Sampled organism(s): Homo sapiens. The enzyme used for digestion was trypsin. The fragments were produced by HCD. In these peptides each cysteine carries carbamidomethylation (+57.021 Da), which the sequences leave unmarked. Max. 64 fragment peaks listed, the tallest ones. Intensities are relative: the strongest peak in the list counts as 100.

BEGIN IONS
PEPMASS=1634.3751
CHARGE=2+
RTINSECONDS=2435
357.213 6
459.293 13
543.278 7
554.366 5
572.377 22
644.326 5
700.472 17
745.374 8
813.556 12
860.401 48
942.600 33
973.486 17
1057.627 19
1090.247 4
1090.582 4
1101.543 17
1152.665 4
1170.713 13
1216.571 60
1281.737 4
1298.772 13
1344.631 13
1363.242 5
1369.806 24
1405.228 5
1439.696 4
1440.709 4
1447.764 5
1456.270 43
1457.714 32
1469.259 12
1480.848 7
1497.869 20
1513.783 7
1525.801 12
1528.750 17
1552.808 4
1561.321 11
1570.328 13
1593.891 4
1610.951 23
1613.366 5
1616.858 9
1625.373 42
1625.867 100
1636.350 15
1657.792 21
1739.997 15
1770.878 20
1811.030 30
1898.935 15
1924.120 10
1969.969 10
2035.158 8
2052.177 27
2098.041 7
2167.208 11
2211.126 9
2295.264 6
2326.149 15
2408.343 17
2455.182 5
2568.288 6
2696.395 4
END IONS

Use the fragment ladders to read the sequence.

Precursor neutral mass is 3266.736 Da (m/z 1634.3751, charge state 2+).

Reading the y ions from the C-terminus, with water plus a proton (19.018) as the start:
y 459.293: +440.275 = an unread stretch
y 572.377: +113.084 = L/I
y 700.472: +128.095 = K
y 813.556: +113.084 = L/I
y 942.600: +129.044 = E
y 1057.627: +115.027 = D
y 1170.713: +113.086 = L/I
y 1298.772: +128.059 = Q
y 1369.806: +71.034 = A
y 1497.869: +128.063 = Q
y 1610.951: +113.082 = L/I
y 1739.997: +129.046 = E
y 1811.030: +71.033 = A
y 1924.120: +113.090 = L/I
y 2052.177: +128.057 = Q
y 2167.208: +115.031 = D
y 2295.264: +128.056 = Q
y 2408.343: +113.079 = L/I
MH+ exceeds the last y ion by 859.40, corresponding to an unread stretch

b-ion ladder, read starting at the N-terminus, from a single proton (1.007):
b 357.213: +356.206 = an unread stretch
b 543.278: +186.065 = possibly W, or A + D, or E + G
b 644.326: +101.048 = T
b 745.374: +101.048 = T
b 860.401: +115.027 = D
b 973.486: +113.085 = L/I
b 1101.543: +128.057 = Q
b 1216.571: +115.028 = D
b 1344.631: +128.060 = Q
b 1457.714: +113.083 = L/I
b 1528.750: +71.036 = A
b 1657.792: +129.042 = E
b 1770.878: +113.086 = L/I
b 1898.935: +128.057 = Q
b 1969.969: +71.034 = A
b 2098.041: +128.072 = Q
b 2211.126: +113.085 = L/I
b 2326.149: +115.023 = D
b 2455.182: +129.033 = E

These steps get as far as <356.206><186.065>TTDLQDQLAELQAQLDELKL<440.275>, leaving the gaps open. Each L may be isoleucine.

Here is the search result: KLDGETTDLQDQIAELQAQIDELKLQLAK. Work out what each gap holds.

KLD weighs 356.206, for the gap of 356.206.
GE weighs 186.064, for the gap of 186.065.
QLAK weighs 440.275, for the gap of 440.275.
The whole peptide comes to 3266.725 Da, against 3266.736 measured.

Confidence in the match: almost certain, 99%
Assigned peaks: 357.213 -> b3 | 459.293 -> y4 | 543.278 -> b5 | 572.377 -> y5 | 644.326 -> b6 | 700.472 -> y6 | 745.374 -> b7 | 813.556 -> y7 | 860.401 -> b8 | 942.600 -> y8 | 973.486 -> b9 | 1057.627 -> y9 | 1101.543 -> b10 | 1170.713 -> y10 | 1216.571 -> b11 | 1281.737 -> y11-NH3 | 1298.772 -> y11 | 1344.631 -> b12 | 1363.242 -> y24++ | 1369.806 -> y12 | 1405.228 -> b25++ | 1439.696 -> b13-H2O | 1440.709 -> b13-H2O iso1 | 1447.764 -> y26-NH3++ | 1456.270 -> y26++ | 1457.714 -> b13 | 1469.259 -> b26++ | 1480.848 -> y13-NH3 | 1497.869 -> y13 | 1513.783 -> y27++ | 1525.801 -> b27++ | 1528.750 -> b14 | 1552.808 -> b28-NH3++ | 1561.321 -> b28++ | 1570.328 -> y28++ | 1610.951 -> y14 | 1625.373 -> parent-H2O++ | 1625.867 -> parent-NH3++ | 1657.792 -> b15 | 1739.997 -> y15 | 1770.878 -> b16 | 1811.030 -> y16 | 1898.935 -> b17 | 1924.120 -> y17 | 1969.969 -> b18 | 2035.158 -> y18-NH3 | 2052.177 -> y18 | 2098.041 -> b19 | 2167.208 -> y19 | 2211.126 -> b20 | 2295.264 -> y20 | 2326.149 -> b21 | 2408.343 -> y21 | 2455.182 -> b22 | 2568.288 -> b23